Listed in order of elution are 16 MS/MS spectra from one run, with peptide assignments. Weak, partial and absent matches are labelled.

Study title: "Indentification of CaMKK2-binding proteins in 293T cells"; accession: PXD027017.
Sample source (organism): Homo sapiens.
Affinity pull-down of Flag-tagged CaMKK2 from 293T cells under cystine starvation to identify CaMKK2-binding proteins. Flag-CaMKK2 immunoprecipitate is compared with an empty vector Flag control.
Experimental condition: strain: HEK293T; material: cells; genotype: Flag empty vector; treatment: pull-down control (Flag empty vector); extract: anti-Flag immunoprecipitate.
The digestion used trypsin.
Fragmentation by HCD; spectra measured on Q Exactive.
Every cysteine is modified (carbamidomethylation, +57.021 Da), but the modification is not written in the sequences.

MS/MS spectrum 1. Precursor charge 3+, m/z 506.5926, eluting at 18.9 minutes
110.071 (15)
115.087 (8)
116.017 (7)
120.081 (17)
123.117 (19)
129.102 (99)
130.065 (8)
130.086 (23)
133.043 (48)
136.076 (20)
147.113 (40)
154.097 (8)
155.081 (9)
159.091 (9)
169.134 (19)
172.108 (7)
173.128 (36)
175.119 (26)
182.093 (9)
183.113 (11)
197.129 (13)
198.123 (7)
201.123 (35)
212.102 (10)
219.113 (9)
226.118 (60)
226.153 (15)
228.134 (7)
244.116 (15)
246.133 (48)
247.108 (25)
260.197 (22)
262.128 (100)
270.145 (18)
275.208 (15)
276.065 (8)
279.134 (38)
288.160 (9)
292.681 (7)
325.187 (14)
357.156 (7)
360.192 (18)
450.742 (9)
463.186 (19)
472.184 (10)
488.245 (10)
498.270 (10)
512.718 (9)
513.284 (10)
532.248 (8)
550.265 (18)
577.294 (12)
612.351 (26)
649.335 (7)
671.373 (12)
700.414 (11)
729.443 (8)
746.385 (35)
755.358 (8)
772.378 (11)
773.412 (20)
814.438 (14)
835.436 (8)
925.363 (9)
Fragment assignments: y1 (147.113) | y2 (275.208) | y4 (550.265) | y5 (649.335) | y6 (746.385) | b2 (226.153) | b4 (513.284) | b5 (612.351) | b6 (772.378) | y1-H2O (129.102) | y1-NH3 (130.086) | y4-H2O (532.248) | b6-NH3 (755.358) | immonium C(cam) (133.043) | immonium W (159.091)
Assignment: KPTWVCPVCDKK (99%)
Mass error: +1.9 ppm
Bonds covered: 8 of 11
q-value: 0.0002

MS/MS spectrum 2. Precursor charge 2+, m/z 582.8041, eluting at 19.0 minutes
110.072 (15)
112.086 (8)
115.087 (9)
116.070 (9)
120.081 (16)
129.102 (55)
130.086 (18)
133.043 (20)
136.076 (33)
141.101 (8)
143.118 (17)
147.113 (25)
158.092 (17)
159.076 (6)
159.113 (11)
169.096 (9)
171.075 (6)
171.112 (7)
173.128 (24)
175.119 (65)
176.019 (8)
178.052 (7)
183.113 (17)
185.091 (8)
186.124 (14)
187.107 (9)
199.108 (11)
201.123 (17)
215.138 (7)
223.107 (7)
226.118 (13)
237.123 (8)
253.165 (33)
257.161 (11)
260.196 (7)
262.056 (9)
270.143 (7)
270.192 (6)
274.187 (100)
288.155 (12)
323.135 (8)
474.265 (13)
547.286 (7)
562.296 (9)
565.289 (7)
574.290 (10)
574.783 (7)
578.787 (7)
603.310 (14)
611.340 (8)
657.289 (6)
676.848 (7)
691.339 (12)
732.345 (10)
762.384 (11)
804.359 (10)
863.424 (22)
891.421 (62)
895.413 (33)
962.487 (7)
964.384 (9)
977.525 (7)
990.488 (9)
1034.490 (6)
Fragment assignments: y1 (175.119) | y2 (274.187) | y4 (474.265) | y5 (603.310) | y6 (732.345) | y7 (895.413) | b2 (270.192) | b4 (562.296) | b5 (691.339) | b6 (762.384) | b7 (891.421) | b8 (990.488) | y1-NH3 (158.092) | y2-NH3 (257.161) | y8-NH3 (1034.490) | b2-NH3 (253.165) | a7 (863.424) | a8 (962.487) | parent-NH3++ (574.290) | immonium R-NH3 (112.086) | immonium Y (136.076)
Assignment: LRYEEAEVR (99%)
Mass error: +0.1 ppm
Bonds covered: 7 of 8
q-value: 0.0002

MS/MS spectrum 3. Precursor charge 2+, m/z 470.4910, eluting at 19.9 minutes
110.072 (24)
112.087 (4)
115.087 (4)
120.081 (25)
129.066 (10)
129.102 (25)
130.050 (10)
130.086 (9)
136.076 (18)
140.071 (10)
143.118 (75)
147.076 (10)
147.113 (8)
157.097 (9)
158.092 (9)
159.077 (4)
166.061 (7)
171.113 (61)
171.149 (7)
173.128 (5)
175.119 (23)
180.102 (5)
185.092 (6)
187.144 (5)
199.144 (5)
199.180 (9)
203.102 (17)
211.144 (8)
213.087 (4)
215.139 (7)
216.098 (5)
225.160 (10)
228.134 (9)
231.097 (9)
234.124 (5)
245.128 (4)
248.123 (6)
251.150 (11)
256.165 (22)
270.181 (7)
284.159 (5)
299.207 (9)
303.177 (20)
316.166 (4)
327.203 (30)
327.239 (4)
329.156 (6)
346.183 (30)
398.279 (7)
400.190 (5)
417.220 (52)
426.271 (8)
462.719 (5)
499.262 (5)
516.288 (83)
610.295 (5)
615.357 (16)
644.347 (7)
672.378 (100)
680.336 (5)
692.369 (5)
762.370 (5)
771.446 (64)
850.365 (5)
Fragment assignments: no assignments
Assignment: no confident match
Several fragments fit a peptide of similar m/z: AVVGVVAGGGR, 2+, precursor 471.28. Ions: b2 (171.113) | y1 (175.119) | b3 (270.181) | b4 (327.203) | y4 (346.183) | y5 (417.220) | b5 (426.271) | y6 (516.288) | y7 (615.357) | y8 (672.378) | y9 (771.446)

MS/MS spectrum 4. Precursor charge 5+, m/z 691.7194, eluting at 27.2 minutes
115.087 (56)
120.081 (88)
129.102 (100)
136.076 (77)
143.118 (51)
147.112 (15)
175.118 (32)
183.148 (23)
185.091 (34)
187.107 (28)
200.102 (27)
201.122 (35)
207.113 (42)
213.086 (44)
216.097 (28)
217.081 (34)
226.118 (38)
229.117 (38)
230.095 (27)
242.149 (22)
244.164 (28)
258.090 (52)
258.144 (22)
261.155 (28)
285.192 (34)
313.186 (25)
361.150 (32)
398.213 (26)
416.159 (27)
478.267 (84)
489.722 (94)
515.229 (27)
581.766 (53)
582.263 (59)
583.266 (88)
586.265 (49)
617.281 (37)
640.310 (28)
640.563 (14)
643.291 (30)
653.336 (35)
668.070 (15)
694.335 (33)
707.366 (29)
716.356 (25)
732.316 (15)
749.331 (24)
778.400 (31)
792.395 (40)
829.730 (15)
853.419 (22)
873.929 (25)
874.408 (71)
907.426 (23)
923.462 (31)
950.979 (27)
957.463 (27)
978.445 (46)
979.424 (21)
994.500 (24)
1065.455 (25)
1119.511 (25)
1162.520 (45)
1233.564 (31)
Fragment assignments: y1 (147.112) | y3 (261.155) | y4 (398.213) | y10 (978.445) | y10++ (489.722) | y11 (1065.455) | y12 (1162.520) | y12++ (581.766) | y13 (1233.564) | y13++ (617.281) | y18+++ (583.266) | y27+++ (907.426) | b12++ (643.291) | b14++ (749.331) | y1-H2O (129.102) | y2-NH3 (187.107) | b3-H2O (361.150) | internal AVA (242.149) | internal SAV (258.144) | internal PCSA (416.159) | internal PCSAV (515.229) | internal PCSAVA (586.265) | immonium Y (136.076) | y12++ iso1 (582.263)
Assignment: YSQPATSTHSPQPDPLPCSAVAPSPGSDSHHGGK (90%)
Mass error: -1.1 ppm
Bonds covered: 11 of 33
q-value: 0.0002

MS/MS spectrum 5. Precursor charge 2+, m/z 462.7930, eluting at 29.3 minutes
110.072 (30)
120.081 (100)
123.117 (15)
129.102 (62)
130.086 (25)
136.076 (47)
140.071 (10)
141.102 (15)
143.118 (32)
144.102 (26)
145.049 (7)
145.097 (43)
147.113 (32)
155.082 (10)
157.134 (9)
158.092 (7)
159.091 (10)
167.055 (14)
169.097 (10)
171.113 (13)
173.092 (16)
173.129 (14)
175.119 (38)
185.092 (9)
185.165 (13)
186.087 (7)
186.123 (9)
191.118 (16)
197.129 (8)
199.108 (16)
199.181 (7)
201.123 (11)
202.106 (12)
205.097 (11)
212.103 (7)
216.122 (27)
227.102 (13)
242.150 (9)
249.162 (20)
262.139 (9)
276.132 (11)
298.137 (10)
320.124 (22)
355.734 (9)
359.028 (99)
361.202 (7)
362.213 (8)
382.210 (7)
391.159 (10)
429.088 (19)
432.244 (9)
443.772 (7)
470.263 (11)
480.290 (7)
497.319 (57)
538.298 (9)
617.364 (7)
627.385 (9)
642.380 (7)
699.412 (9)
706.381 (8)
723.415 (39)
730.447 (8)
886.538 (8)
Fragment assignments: no assignments
Assignment: no peptide assigned

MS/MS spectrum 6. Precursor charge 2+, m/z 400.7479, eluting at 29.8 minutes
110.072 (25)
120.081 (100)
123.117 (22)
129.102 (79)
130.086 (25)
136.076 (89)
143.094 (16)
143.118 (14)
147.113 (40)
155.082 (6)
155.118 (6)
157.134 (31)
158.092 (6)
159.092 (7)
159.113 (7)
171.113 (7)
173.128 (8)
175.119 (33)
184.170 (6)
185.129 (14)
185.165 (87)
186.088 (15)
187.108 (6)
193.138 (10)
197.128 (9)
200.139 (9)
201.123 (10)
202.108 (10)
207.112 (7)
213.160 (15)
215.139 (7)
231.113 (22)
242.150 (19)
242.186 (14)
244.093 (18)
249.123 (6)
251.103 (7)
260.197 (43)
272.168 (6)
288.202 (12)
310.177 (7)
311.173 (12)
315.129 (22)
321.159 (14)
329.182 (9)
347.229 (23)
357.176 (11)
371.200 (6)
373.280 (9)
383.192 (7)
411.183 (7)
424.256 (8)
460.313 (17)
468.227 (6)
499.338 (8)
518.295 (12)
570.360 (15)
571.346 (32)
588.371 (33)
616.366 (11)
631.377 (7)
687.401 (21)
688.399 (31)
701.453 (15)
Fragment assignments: y2 (260.197) | y3 (373.280) | y5 (616.366) | y6 (687.401) | b2 (185.129) | y2-H2O (242.186) | b4-NH3 (411.183) | a2 (157.134)
Assignment: IANELKL (30%); alternatively anything else (70%)

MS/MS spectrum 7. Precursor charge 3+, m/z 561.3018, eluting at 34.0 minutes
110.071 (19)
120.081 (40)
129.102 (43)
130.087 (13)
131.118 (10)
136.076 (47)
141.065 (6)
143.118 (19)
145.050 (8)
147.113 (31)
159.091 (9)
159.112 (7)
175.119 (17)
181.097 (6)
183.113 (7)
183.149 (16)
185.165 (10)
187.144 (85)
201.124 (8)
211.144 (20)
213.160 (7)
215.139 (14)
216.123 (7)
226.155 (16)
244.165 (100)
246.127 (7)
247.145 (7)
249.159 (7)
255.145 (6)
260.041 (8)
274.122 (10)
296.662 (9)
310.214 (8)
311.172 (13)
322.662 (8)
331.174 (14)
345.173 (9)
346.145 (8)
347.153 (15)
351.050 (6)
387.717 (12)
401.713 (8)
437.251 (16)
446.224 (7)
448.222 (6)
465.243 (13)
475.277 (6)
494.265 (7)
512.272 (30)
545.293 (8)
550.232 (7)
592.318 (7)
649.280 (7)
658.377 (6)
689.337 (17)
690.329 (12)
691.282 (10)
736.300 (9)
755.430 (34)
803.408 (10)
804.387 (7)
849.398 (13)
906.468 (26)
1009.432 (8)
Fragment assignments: no assignments
Assignment: unidentified

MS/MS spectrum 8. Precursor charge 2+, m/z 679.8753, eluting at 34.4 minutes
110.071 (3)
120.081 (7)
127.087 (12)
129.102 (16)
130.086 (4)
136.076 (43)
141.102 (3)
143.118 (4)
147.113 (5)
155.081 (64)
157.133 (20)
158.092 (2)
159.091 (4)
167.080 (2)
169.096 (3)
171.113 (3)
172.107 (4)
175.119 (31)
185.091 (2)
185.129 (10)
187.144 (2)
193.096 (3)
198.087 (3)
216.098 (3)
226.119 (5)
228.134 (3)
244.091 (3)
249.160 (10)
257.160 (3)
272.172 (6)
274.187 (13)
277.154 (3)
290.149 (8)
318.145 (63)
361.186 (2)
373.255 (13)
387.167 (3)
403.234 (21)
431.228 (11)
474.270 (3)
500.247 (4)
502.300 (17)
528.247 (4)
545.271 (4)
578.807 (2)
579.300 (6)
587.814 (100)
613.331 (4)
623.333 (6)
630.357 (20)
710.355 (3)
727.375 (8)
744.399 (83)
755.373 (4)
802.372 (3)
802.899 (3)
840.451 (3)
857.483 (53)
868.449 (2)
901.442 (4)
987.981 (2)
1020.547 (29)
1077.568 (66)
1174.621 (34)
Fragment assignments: y1 (175.119) | y2 (274.187) | y3 (373.255) | y4 (502.300) | y5 (630.357) | y6 (744.399) | y7 (857.483) | y8 (1020.547) | y9 (1077.568) | y10 (1174.621) | y10++ (587.814) | y11++ (623.333) | b2 (185.129) | y1-NH3 (158.092) | y2-NH3 (257.160) | y5-NH3 (613.331) | y6-NH3 (727.375) | y7-NH3 (840.451) | y10-H2O++ (578.807) | y10-NH3++ (579.300) | a2 (157.133) | internal PG-CO (127.087) | internal AP-CO (141.102) | internal PG (155.081) | internal AP (169.096) | internal APG (226.119) | internal IN (228.134) | internal YI-CO (249.160) | internal YI (277.154) | internal PGY (318.145) | internal PGYI (431.228) | internal PGYIN (545.271) | immonium Y (136.076)
Assignment: LAPGYINQEVVR (99%)
Mass error: +0.5 ppm
Bonds covered: 11 of 11
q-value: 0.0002

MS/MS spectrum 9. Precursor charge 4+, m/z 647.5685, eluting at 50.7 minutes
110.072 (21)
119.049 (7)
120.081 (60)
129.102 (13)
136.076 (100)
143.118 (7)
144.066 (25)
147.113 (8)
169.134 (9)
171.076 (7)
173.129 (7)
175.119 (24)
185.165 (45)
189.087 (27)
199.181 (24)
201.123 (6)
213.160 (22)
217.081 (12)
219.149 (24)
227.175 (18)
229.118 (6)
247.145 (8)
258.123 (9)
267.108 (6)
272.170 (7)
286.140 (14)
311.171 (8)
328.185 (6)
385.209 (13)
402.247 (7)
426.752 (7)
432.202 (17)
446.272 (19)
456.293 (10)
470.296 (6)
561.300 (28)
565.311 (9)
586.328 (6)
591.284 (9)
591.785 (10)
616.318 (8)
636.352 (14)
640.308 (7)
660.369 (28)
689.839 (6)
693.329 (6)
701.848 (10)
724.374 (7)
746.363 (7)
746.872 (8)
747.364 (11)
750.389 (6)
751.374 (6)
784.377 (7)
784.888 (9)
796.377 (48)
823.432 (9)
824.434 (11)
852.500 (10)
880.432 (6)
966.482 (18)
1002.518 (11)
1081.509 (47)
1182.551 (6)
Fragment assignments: no assignments
Assignment: no confident match

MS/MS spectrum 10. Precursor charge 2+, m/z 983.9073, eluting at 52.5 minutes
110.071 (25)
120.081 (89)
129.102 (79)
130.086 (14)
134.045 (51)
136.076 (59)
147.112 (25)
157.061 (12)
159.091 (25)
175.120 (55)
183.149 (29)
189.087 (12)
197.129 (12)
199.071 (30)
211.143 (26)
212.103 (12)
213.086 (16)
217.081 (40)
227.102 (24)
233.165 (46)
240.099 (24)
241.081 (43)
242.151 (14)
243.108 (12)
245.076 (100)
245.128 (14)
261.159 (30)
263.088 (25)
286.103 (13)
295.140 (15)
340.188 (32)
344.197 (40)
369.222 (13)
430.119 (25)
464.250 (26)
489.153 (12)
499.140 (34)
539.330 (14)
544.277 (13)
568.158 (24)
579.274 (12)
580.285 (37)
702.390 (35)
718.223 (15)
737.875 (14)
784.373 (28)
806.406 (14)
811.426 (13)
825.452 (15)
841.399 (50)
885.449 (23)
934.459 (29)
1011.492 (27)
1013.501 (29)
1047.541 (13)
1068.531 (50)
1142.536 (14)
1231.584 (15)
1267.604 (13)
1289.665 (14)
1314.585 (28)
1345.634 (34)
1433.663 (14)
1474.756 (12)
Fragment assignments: y1 (134.045) | y2 (263.088) | b2 (245.128) | b3 (344.197) | b9 (1013.501) | b10 (1142.536) | b12 (1314.585) | y2-H2O (245.076) | internal PEL (340.188) | immonium F (120.081)
Assignment: FPVPELSDQEGDSSSEED (90%)
Mass error: +1.9 ppm
Bonds covered: 7 of 17
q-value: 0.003

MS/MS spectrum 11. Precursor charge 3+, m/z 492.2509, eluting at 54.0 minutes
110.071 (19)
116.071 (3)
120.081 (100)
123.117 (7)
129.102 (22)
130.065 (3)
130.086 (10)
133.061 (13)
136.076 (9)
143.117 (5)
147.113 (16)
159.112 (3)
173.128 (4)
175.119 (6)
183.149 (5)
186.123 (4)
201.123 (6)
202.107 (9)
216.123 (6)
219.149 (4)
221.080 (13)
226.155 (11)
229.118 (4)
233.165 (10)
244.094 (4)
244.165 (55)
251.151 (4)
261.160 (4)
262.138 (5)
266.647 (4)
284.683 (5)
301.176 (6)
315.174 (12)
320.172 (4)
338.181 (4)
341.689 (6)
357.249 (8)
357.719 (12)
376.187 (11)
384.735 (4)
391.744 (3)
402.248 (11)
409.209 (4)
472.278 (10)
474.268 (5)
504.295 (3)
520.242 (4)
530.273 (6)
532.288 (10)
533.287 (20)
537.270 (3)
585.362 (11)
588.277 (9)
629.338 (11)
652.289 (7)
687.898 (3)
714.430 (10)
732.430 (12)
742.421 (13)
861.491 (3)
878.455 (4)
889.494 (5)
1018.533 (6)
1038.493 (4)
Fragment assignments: y1 (147.113) | y2 (262.138) | y3 (409.209) | y4 (537.270) | y5 (652.289) | y7 (878.455) | y8 (1038.493) | y9++ (588.277) | y1-H2O (129.102) | y1-NH3 (130.086) | y4-NH3 (520.242) | a2 (159.112) | internal SLH-H2O (320.172) | internal SLH (338.181) | immonium H (110.071) | immonium F (120.081)
Assignment: VSLHCLLDQFDK (99%)
Mass error: +1.5 ppm
Bonds covered: 8 of 11
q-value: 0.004

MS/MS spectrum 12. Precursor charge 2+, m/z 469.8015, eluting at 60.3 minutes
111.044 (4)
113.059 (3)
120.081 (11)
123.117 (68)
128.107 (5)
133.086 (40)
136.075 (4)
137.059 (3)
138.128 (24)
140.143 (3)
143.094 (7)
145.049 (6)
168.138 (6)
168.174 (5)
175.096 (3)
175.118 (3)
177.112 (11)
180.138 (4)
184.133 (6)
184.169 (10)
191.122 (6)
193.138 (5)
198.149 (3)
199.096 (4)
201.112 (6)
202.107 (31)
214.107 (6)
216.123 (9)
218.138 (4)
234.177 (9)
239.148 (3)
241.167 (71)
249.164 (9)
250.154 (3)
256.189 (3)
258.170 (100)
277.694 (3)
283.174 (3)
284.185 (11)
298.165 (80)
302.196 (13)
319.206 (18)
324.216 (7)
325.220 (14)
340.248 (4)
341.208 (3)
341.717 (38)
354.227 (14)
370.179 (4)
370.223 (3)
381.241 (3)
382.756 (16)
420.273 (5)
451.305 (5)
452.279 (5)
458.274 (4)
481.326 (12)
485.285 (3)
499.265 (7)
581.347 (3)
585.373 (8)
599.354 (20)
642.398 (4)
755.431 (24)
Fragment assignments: no assignments
Assignment: unidentified

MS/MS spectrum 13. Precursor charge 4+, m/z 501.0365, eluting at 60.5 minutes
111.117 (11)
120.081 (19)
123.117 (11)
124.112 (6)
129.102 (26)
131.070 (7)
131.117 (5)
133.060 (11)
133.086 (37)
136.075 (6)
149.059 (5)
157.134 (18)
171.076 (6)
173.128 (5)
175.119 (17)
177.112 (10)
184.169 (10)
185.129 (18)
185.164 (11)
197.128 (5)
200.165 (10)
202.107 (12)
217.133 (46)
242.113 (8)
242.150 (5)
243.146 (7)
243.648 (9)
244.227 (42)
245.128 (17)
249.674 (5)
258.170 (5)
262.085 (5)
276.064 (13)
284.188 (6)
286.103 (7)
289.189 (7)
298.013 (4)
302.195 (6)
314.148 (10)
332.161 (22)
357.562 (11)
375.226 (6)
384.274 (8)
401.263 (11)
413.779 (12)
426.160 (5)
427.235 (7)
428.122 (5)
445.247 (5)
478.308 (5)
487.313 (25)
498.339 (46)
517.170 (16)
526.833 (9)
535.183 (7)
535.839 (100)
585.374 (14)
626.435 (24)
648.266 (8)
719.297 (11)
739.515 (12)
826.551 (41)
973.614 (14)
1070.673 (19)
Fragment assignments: y1 (175.119) | y4 (498.339) | y4++ (249.674) | y5 (626.435) | y6 (739.515) | y7 (826.551) | y7++ (413.779) | y8 (973.614) | y8++ (487.313) | y9 (1070.673) | y9++ (535.839) | y9+++ (357.562) | y10++ (585.374) | b2 (276.064) | b5 (535.183) | b6 (648.266) | b7 (719.297) | y8-H2O++ (478.308) | y9-H2O++ (526.833) | b5-H2O (517.170) | internal AL-CO (157.134) | internal AL (185.129) | internal VP (197.128) | internal PF-CO (217.133) | internal PF (245.128) | internal CT (262.085) | internal PFS-H2O (314.148) | internal PFS (332.161) | internal PFSI (445.247) | immonium F (120.081)
Assignment: DCTSALALVPFSIKPLLR (99%)
Mass error: +2.0 ppm
Bonds covered: 12 of 17
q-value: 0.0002

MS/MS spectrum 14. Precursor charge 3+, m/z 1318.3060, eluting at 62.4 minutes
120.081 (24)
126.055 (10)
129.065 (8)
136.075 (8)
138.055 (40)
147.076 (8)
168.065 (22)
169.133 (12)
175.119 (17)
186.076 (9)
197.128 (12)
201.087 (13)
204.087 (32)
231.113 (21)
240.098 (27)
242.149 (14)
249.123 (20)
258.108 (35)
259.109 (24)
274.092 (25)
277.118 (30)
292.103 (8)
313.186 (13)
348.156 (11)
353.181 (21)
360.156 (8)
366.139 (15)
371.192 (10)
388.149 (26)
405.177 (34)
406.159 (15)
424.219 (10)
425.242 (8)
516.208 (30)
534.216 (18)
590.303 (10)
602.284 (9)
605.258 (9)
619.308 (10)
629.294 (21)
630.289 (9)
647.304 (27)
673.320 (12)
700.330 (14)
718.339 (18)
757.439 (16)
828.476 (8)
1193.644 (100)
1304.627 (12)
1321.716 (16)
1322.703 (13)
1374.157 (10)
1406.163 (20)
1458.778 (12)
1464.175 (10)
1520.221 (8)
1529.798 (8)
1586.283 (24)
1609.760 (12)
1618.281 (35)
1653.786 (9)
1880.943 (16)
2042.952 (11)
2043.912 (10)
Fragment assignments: y1 (175.119) | y6 (757.439) | y7 (828.476) | y11 (1193.644) | y12 (1321.716) | y13 (1458.778) | y14 (1529.798) | y17 (1880.943) | y25++ (1406.163) | y27++ (1520.221) | y29++ (1618.281) | y30++ (1653.786) | b2 (277.118) | b3 (406.159) | b4 (534.216) | b5 (647.304) | b6 (718.339) | y25-CH4SO++ (1374.157) | y29-CH4SO++ (1586.283) | y29-NH3++ (1609.760) | b2-H2O (259.109) | b3-H2O (388.149) | b4-H2O (516.208) | b5-H2O (629.294) | b6-H2O (700.330) | a2 (249.123) | a5 (619.308) | internal PV-CO (169.133) | internal PV (197.128) | internal EQ-H2O (240.098) | internal QL (242.149) | internal EQ (258.108) | internal QLA (313.186) | internal EQL-H2O (353.181) | internal EQL (371.192) | internal FEQ (405.177) | internal PVLD (425.242) | immonium F (120.081) | immonium Y (136.075)
Assignment: EFEQLAPVLDGFSLM[+15.9949]TYDYSTAHQPGPNAPLSWVR (90%)
Mass error: +4.6 ppm
Bonds covered: 15 of 34
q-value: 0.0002

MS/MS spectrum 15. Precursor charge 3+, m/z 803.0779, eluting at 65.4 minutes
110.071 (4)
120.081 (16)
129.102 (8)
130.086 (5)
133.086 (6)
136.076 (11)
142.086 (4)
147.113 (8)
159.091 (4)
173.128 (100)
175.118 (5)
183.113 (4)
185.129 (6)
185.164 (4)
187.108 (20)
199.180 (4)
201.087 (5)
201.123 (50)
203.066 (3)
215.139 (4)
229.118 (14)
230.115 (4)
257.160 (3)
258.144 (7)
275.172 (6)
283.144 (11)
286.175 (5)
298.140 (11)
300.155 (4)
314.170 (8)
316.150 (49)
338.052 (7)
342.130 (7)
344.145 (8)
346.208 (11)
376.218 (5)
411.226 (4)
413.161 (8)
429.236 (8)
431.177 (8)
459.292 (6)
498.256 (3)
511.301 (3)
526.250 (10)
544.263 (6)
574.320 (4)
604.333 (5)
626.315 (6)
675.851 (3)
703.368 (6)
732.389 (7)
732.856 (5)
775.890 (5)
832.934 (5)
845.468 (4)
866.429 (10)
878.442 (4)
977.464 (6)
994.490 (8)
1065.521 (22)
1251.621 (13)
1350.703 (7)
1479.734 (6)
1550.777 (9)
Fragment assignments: no assignments
Assignment: unidentified

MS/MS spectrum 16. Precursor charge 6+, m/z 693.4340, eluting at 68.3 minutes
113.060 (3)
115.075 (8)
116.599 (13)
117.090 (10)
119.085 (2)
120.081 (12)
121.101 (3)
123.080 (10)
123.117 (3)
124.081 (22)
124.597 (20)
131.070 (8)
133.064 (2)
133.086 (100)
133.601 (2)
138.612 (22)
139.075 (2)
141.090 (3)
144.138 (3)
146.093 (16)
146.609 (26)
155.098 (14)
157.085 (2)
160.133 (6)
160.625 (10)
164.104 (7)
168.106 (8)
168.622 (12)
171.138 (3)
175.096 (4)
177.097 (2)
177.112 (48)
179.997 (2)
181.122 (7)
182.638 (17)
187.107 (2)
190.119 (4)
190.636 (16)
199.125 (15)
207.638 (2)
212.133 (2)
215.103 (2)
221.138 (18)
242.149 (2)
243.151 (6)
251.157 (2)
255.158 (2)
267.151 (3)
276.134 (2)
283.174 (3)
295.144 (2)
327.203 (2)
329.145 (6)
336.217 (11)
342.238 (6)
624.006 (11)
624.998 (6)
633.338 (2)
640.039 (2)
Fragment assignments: no assignments
Assignment: none found